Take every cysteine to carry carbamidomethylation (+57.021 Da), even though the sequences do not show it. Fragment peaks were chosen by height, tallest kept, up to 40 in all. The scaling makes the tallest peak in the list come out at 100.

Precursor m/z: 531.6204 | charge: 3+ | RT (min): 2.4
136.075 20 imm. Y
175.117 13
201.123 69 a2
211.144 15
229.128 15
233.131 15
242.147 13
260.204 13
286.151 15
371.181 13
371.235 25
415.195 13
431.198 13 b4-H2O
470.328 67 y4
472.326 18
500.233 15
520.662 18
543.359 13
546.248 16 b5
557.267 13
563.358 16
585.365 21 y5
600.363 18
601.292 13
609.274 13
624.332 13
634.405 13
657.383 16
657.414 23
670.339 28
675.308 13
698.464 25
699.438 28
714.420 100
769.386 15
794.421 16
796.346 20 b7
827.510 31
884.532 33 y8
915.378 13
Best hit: DLGYPYSVIDPLLK
Assignment confidence: 0.90
PTMs: none | Molecular formula: C76H117N15O22 | Precursor mass error: -6.5 ppm | Explained intensity: 30% | Order taken from the database: D1-P5, V8-I9, P11-K14

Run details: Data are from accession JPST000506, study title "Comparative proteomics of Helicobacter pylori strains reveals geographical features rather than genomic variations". Recorded for this sample: organism: Helicobacter pylori. Enzyme: trypsin.